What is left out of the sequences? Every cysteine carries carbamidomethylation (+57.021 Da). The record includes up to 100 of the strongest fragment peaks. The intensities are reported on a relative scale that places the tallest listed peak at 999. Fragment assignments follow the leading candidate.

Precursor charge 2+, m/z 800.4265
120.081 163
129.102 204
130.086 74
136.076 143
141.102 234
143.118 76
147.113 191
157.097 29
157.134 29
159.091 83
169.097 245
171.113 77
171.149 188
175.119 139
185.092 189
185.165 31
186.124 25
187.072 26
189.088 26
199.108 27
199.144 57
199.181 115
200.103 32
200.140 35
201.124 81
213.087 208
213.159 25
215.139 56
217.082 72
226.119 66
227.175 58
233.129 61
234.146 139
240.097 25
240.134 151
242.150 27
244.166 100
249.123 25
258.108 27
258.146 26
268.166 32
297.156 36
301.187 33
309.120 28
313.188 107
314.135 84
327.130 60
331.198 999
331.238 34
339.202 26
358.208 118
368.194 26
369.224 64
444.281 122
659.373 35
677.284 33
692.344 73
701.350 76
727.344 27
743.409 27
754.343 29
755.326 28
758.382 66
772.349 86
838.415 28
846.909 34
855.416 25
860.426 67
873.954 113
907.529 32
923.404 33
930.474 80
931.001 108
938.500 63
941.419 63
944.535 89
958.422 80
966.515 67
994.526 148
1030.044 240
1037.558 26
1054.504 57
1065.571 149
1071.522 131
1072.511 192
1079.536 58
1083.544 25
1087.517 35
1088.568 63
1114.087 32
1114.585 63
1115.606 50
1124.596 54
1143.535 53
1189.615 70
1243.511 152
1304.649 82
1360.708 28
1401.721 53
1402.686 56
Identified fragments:
y1 +K: 147.113
y2 +S: 234.146
y3 +P: 331.198
y4 +I: 444.281
y8: 944.535
y10 +GS: 1088.568
y11 +T: 1189.615
y12 +D: 1304.649
y13 +P: 1401.721
y13++: 701.350
b2 +VV: 199.144
y1-H2O: 129.102
y1-NH3: 130.086
y3-H2O: 313.188
y13-H2O++: 692.344
a2: 171.149
int. PDT: 314.135
immonium W: 159.091
Putative peptide: VVPDTGSSNLWIPSK [0.99]
Modified residues: none; Calculated monoisotopic mass: 1598.8304 Da; Protein: Peptidase A1 domain-containing protein (PANT1444_LOCUS971, A0A6T7MWQ6); Protein positions: 88-102; Protein's organism: Phaeocystis antarctica; Measured neutral mass: 1598.838 Da

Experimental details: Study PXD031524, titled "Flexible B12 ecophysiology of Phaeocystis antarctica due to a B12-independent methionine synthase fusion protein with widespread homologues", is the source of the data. Sample: Phaeocystis antarctica. Peptides were produced with trypsin as the protease. The data come from Q Exactive.